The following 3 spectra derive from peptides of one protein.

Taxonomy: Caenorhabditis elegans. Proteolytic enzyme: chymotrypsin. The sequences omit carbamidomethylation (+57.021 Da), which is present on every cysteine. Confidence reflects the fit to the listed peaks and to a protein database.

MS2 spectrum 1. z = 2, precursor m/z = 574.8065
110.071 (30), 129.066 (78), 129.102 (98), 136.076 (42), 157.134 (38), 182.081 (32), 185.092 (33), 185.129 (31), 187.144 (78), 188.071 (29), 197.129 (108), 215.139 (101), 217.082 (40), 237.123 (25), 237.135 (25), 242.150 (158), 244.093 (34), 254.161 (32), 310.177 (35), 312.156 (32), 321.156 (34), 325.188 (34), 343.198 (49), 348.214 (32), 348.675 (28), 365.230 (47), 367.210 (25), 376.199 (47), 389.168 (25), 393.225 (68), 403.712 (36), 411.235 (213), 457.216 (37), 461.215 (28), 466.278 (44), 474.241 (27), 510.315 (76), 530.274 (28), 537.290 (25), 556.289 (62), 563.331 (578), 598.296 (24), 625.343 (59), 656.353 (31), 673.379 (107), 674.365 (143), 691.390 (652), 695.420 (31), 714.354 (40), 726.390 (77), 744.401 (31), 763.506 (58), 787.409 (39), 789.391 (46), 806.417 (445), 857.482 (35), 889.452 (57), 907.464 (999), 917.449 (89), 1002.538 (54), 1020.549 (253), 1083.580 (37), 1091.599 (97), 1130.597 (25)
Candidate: GALTDQPRKY (0.99)
Peak labels: 129.066 b2, 136.076 imm. Y, 157.134 internal AL-CO, 182.081 y1, 185.129 internal AL, 187.144 internal LT-CO, 197.129 internal LT-H2O, 215.139 internal LT, 217.082 internal TD, 242.150 b3, 244.093 internal DQ, 254.161 internal PR, 310.177 y2, 325.188 b4-H2O, 343.198 b4, 403.712 y6(2+), 466.278 y3, 510.315 internal QPRK, 537.290 y9-H2O(2+), 563.331 y4, 674.365 y5-NH3, 691.390 y5, 789.391 y6-NH3, 806.417 y6, 889.452 y7-H2O, 907.464 y7, 1002.538 y8-H2O, 1020.549 y8

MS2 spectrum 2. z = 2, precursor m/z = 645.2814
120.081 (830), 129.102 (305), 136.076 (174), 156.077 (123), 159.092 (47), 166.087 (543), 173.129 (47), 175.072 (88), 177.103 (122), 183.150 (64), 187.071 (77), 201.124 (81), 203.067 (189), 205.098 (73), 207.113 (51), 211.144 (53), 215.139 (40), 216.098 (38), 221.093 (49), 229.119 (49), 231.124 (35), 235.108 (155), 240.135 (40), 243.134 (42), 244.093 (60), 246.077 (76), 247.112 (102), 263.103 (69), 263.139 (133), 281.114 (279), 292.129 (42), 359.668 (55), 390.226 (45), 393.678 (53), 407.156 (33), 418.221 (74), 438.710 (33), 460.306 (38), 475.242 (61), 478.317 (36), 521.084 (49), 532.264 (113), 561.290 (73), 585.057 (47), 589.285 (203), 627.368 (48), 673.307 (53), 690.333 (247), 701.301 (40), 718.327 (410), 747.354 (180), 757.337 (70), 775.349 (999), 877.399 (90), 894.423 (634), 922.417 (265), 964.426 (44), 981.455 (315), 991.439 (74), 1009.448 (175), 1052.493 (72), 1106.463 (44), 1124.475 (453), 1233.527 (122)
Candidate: RGGFGGGEGFSDF (0.99)
Peak labels: 120.081 imm. F, 166.087 y1, 175.072 internal SD-CO, 177.103 internal GF-CO, 187.071 internal GE, 203.067 internal SD, 205.098 internal GF, 207.113 internal FS-CO, 235.108 internal FS, 244.093 internal GGE, 263.103 y2-H2O, 281.114 y2, 292.129 internal GFS, 359.668 b8(2+), 390.226 a4, 407.156 internal GFSD, 418.221 b4, 475.242 b5, 532.264 b6, 561.290 a7, 589.285 b7, 690.333 a8, 701.301 b8-NH3, 718.327 b8, 747.354 a9, 757.337 b9-H2O, 775.349 b9, 894.423 a10, 922.417 b10, 981.455 a11, 991.439 b11-H2O, 1009.448 b11, 1106.463 b12-H2O, 1124.475 b12

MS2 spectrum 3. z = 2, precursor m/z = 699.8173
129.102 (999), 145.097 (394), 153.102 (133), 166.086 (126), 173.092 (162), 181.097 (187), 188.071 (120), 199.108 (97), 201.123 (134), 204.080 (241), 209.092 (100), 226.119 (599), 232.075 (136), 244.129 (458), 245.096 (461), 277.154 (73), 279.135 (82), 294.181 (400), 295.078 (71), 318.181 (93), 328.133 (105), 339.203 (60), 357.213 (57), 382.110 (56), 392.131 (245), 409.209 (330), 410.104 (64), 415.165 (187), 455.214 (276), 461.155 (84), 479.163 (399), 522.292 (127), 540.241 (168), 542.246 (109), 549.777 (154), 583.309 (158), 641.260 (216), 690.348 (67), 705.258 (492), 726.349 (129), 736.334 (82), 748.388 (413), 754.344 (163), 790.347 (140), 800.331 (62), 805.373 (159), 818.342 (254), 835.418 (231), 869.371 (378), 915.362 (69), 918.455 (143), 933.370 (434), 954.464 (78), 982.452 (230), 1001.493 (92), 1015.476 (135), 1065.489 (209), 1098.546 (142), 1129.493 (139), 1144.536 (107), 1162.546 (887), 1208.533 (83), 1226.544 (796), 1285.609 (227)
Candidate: TAPM(+15.99)M(+15.99)SPEIDKF (0.99)
Peak labels: 145.097 a2, 166.086 y1, 173.092 b2, 277.154 y2-NH3, 294.181 y2, 357.213 internal IDK, 382.110 internal M(+15.99)M(+15.99)S, 392.131 internal PM(+15.99)M(+15.99), 409.209 y3, 455.214 internal PEID, 479.163 internal PM(+15.99)M(+15.99)S, 522.292 y4, 583.309 internal PEIDK, 705.258 internal PM(+15.99)M(+15.99)SPE, 748.388 y6, 835.418 y7, 918.455 y8-CH4SO, 982.452 y8, 1065.489 y9-CH4SO, 1129.493 y9, 1162.546 y10-CH4SO, 1208.533 y10-H2O, 1226.544 y10

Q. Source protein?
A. CCHC-type domain-containing protein (egc-2, Q18244).

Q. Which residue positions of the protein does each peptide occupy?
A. GALTDQPRKY (43-52), RGGFGGGEGFSDF (53-65), TAPMMSPEIDKF (267-278).

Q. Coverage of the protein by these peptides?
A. 9% (35 of 386 residues).